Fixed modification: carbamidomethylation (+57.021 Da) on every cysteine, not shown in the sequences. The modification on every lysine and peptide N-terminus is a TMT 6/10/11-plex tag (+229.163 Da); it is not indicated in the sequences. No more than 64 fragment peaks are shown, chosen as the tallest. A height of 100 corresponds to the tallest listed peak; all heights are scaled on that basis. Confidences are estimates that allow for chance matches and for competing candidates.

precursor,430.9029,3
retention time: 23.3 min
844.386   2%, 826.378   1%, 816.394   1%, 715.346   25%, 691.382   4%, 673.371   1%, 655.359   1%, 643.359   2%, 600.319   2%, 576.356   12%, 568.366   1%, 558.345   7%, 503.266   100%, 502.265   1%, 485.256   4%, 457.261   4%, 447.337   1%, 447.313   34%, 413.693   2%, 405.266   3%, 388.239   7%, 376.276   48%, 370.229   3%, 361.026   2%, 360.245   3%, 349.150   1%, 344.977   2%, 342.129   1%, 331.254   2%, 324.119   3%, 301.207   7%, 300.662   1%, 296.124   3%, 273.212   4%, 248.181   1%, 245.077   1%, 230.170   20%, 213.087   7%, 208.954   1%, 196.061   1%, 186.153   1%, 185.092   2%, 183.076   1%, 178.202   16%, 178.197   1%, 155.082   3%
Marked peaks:
int. DP-CO 185.092
int. DP 213.087
intact tag 230.170
int. DE 245.077
a1 273.212
b1 301.207
int. PDE-H2O 324.119
int. PDE 342.129
a2 360.245
b2-H2O 370.229
y1 376.276
b2 388.239
y2 447.313
b3-H2O 485.256
b3 503.266
y3-H2O 558.345
y3 576.356
b4 600.319
y4-H2O 673.371
y4 691.382
b5 715.346
a6 816.394
b6-H2O 826.378
b6 844.386
Peptide: ASDPDEAK (0.99)
Elemental formula: C49[13C]8H93N11[15N]2O20; Matched intensity: 85%; Bonds covered: 7 of 7; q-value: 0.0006; Protein: Protein flightless-1 homolog (Flii, Q9JJ28); Taxon: Mus musculus

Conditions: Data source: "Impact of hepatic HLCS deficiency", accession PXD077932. organism=Mus musculus. Sample details: run type: fraction series; material: liver; genotype: Hlcs floxed; time: 24 h fasted; tmt mix: eGFP-injected control and iCre-injected Hlcs liver knockout; fraction: 8. Digestion enzyme: trypsin. The peptide ions were fragmented by HCD; the mass spectrometer was Orbitrap Fusion Lumos.